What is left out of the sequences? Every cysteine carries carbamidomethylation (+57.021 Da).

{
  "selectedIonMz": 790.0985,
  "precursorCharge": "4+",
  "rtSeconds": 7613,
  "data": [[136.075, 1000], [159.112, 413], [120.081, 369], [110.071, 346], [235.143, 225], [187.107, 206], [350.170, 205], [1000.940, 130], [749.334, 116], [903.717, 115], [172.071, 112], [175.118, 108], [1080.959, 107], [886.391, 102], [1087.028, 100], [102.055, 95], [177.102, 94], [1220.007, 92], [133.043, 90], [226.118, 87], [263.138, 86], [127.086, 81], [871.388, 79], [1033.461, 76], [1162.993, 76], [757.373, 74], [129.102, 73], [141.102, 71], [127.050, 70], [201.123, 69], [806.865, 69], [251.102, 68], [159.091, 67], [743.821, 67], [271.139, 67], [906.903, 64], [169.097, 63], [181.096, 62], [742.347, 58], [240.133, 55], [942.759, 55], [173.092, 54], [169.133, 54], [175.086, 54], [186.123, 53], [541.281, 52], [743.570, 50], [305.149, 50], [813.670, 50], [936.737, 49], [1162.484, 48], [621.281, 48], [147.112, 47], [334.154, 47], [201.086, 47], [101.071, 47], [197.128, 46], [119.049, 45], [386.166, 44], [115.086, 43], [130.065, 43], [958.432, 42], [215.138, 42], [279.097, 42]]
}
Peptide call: SVYVGNVDYCSTAEELEAHFHGCGSVNR
How sure: very high
Mods: only the fixed ones
Elemental formula: C133H197N39O47S2
Error: -0.5 ppm
Share of listed intensity explained: 76%
Bonds covered: 16 of 27
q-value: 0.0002
Protein: RRM domain-containing protein (Bm2265, A0A4E9FHQ5)
Organism: Brugia malayi
Fragment annotation:
* 175.12 = y1
* 749.33 = y7
* 886.39 = y8
* 1033.46 = y9
* 621.28 = y11++
* 742.35 = y13++
* 806.87 = y14++
* 871.39 = y15++
* 906.90 = y16++
* 1000.94 = y18++
* 1080.96 = y19++
* 1162.48 = y20++
* 1220.01 = y21++
* 813.67 = y21+++
* 903.72 = y24+++
* 936.74 = y25+++
* 743.57 = y26++++
* 187.11 = b2
* 350.17 = b3
* 169.10 = b2-H2O
* 159.11 = a2
* 172.07 = internal GN
* 173.09 = internal TA
* 201.09 = internal AE
* 235.14 = internal VY-CO
* 251.10 = internal DY-CO
* 263.14 = internal VY
* 271.14 = internal VGN
* 279.10 = internal DY
* 386.17 = internal GNVD
* 102.06 = immonium E
* 110.07 = immonium H
* 120.08 = immonium F
* 133.04 = immonium C(cam)
* 136.08 = immonium Y
* 743.82 = y26++++ M+1
* 1162.99 = y20++ M+1

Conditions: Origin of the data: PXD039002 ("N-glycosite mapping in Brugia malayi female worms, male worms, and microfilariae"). The sample was prepared from Brugia malayi. Experimental condition: material: microfilariae; time: microfilariae; treatment: PNGase F deglycosylation in 18O water; extract: total tryptic peptides (no enrichment). Protease for the digest: trypsin. Spectra were recorded on Q Exactive using HCD fragmentation.